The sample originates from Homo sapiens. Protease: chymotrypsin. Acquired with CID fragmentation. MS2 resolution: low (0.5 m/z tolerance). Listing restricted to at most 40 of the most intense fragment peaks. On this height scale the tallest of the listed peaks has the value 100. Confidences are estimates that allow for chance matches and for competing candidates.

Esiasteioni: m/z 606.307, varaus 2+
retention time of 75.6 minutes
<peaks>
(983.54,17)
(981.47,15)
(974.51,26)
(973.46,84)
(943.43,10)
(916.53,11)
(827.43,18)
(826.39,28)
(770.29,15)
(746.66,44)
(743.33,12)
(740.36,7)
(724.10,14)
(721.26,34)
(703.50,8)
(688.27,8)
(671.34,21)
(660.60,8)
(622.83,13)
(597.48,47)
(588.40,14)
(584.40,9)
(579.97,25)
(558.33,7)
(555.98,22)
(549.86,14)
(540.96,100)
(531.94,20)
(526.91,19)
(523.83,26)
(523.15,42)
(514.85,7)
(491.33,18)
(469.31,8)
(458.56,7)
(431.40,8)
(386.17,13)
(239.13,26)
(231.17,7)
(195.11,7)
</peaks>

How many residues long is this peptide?
10 residues long.

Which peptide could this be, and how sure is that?
THFDLELSHL
Assignment confidence: 99%

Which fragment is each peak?
239.13 is b2+, 386.17 is b3+, 469.31 is y4+, 540.96 is b9++, 555.98 is y9++, 597.48 is parent-H2O++, 743.33 is b6+, 826.39 is y7+, 827.43 is y7+ iso1, 943.43 is b8+, 973.46 is y8+, 974.51 is y8+ iso1